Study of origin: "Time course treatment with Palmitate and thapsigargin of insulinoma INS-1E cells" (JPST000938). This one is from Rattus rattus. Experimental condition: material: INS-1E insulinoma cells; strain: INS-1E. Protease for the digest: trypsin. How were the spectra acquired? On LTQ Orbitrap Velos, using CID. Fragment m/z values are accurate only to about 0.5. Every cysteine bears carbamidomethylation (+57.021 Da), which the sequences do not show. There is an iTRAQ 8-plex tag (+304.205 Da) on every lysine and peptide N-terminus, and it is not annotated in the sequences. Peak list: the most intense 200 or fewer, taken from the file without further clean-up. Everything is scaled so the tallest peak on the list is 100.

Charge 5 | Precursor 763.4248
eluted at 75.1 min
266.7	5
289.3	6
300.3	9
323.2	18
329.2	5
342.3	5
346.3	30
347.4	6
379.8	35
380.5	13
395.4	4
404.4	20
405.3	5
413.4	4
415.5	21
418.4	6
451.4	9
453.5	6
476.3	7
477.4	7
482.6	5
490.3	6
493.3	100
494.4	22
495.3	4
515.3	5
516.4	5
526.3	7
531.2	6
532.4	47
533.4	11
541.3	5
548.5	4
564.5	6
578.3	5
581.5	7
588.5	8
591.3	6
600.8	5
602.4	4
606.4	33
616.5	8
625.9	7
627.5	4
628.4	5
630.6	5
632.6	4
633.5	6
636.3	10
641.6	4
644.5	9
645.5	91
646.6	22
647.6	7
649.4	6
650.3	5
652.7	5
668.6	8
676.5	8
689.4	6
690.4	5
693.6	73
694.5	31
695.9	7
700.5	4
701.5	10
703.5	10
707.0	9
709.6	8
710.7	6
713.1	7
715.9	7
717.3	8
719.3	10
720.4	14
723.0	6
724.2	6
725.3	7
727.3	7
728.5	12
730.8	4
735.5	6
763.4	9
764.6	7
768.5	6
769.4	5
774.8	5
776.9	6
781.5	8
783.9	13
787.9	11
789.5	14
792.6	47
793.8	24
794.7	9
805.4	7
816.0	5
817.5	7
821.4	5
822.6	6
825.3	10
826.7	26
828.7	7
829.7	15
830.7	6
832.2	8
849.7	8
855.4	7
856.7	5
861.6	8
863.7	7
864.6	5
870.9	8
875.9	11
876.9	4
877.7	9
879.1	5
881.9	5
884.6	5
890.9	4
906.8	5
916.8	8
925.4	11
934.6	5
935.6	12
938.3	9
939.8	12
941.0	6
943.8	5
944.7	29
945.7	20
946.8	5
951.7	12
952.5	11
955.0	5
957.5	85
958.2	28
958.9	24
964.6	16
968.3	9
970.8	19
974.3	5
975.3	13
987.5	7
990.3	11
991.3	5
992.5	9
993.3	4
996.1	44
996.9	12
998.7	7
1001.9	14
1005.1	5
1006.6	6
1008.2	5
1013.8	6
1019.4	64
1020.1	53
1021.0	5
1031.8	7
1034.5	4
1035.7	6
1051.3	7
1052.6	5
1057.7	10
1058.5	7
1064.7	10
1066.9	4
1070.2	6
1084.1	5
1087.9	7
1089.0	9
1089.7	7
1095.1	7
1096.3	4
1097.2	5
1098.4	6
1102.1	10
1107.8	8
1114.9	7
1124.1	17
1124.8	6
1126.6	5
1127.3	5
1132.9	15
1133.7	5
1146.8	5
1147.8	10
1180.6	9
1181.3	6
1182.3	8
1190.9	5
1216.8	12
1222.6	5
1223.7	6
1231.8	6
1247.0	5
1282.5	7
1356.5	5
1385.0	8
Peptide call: VQLLADPTGAFGKETDLLLDDSLVSLFGNR (prob. 99%)
Mods: only the fixed ones | Chemical formula: C157[13C]14H278N42[15N]2O53 | Bond coverage: 13 of 29 | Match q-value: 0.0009 | Source protein: Peroxiredoxin-5, mitochondrial (Prdx5, Q9R063) | Stretches of unproven order: A5-D6, P7-D16, L17-D20, D21-L23, N29-R30
Fragment assignments: y_2 +NR at 289.3; y_3 +G at 346.3; y_4 +F at 493.3; y_5 +L at 606.4; y_6 +S at 693.6; y_7 +V at 792.6; y_10 +DSL at 1107.8; y_14^2 at 781.5; y_24^3 at 957.5; y_26^3 +AD at 1019.4; b_1 +V at 404.4; b_2 +Q at 532.4; b_3 +L at 645.5; b_6 +LAD at 944.7; b_8-H2O at 1124.8; b_1+i at 405.3; y_4+i at 494.4; b_2+i at 533.4; b_3+i at 646.6; y_6+i at 694.5; y_7+i at 793.8; b_6+i at 945.7